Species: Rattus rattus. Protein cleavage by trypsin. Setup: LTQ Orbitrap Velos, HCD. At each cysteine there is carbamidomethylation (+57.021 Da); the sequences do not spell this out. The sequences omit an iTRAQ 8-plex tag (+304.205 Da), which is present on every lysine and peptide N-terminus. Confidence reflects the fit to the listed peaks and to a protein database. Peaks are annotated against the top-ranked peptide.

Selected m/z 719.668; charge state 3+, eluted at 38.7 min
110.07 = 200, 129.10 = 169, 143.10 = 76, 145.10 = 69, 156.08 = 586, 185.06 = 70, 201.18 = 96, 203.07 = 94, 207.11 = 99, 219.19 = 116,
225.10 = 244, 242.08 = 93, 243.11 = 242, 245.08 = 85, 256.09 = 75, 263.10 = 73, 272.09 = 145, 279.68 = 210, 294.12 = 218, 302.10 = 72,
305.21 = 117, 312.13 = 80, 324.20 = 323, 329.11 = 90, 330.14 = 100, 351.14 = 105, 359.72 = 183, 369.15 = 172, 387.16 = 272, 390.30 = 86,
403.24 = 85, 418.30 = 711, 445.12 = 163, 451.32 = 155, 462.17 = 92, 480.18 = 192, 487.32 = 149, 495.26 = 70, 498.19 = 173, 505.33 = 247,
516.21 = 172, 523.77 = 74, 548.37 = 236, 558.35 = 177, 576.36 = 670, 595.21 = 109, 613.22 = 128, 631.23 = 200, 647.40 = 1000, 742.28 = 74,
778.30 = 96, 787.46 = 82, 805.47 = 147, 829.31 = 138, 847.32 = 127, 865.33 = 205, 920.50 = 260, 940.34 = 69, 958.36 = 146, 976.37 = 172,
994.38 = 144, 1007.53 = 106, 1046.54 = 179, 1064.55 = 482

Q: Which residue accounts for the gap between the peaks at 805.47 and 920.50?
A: The two peaks differ by 115.03; this matches aspartate (D), residue mass 115.03.

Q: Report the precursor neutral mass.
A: By the relation M = (m/z − 1.00728) × 3, M is 2155.982 Da.

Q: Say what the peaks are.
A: H immonium 110.07, y1 156.08, internal SD-H2O 185.06, internal SD 203.07, y2-H2O 225.10, y2 243.11, internal DE 245.08, internal FD 263.10, internal DEG 302.10, tag ion 305.21, y3-H2O 312.13, y3 330.14, y4-H2O 369.15, y4 387.16, a1 390.30, b1 418.30, b2-H2O 487.32, y5-H2O 498.19, b2 505.33, y5 516.21, a3 548.37, b3-H2O 558.35, b3 576.36, y6-H2O 613.22, y6 631.23, b4 647.40, y7 778.30, b6-H2O 787.46, b6 805.47, y8-H2O 847.32, y8 865.33, b7 920.50, y9-H2O 976.37, y9 994.38, b8 1007.53, b9-H2O 1046.54, b9 1064.55

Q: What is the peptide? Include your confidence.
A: ISAAASDSGVESFDEGSSH (0.99)

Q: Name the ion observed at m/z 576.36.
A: m/z 576.36: b3, the first 3 residues (ISA), charge 1+.

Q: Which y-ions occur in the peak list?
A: y1, y2, y3, y4, y5, y6, y7, y8 and y9.

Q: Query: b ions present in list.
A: b1, b2, b3, b4, b6, b7, b8 and b9.

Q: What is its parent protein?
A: Epidermal growth factor receptor kinase substrate 8 (Eps8, F1M3L7, Rattus norvegicus), residues 804 to 822; the same sequence is also encoded elsewhere (other genes: 1).